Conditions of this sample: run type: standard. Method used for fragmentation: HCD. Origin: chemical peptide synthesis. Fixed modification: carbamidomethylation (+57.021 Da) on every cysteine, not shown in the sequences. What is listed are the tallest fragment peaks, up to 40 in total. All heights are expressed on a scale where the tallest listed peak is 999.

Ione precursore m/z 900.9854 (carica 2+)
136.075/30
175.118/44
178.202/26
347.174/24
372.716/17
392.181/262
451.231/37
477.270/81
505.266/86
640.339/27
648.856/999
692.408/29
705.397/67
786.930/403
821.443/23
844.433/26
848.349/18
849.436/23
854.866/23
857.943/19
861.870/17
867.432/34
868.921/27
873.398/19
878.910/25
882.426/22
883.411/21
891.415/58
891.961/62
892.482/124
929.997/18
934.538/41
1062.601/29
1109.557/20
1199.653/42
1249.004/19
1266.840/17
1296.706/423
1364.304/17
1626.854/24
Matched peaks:
175.118 → y1+ +R
451.231 → y3+ +FE
692.408 → y5+ +LK
821.443 → y6+ +E
934.538 → y7+ +L
1062.601 → y8+ +Q
1199.653 → y9+ +H
1296.706 → y10+ +P
648.856 → y10++
705.397 → y11++ +I
786.930 → y12++ +Y
844.433 → y13++ +D
392.181 → b3+ +LDY
505.266 → b4+ +I
867.432 → b7+ +PHQ
1109.557 → b9+ +LE
1626.854 → b13+
640.339 → y10-NH3++
849.436 → b7-H2O+
477.270 → a4+
892.482 → prec-NH3++
136.075 → imm(Y)
Interpretation: LDYIPHQLELKFER (99%)
Modified residues: none; Molecular formula: C84H129N21O23; Calculated monoisotopic mass: 1799.9570 Da; Matched intensity: 86%; Bond coverage: 11 of 13; Neutral mass: 1799.956 Da